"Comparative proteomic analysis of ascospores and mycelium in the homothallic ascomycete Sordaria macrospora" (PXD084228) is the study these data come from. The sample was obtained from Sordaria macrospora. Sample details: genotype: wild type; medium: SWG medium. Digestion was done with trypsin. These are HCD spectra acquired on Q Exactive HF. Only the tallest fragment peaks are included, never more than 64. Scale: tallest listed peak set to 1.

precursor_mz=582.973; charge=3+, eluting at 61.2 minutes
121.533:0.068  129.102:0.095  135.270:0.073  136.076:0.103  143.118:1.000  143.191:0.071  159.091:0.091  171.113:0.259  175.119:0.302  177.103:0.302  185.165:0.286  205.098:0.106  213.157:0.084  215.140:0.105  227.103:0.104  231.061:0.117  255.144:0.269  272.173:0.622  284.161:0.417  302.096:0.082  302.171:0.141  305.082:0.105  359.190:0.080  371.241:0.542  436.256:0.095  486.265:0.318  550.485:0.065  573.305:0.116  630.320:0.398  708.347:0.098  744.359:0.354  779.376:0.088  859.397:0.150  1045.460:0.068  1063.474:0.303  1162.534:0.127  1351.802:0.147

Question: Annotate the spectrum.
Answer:
- 175.119: y1
- 272.173: y2
- 371.241: y3
- 486.265: y4
- 573.305: y5
- 630.320: y6
- 744.359: y7
- 859.397: y8
- 1063.474: y10
- 1162.534: y11
- 171.113: b2
- 359.190: b4
- 255.144: y2-NH3
- 1045.460: y10-H2O
- 143.118: a2
- 177.103: int(GF-CO)
- 185.165: int(IV-CO)
- 205.098: int(GF)
- 213.157: int(IV)
- 215.140: int(TL)
- 284.161: int(IST-H2O)
- 302.171: int(IST)

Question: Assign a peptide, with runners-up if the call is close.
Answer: {"GISTLIVGFDNGSDVPR": "high"}

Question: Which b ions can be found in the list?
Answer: b2 and b4.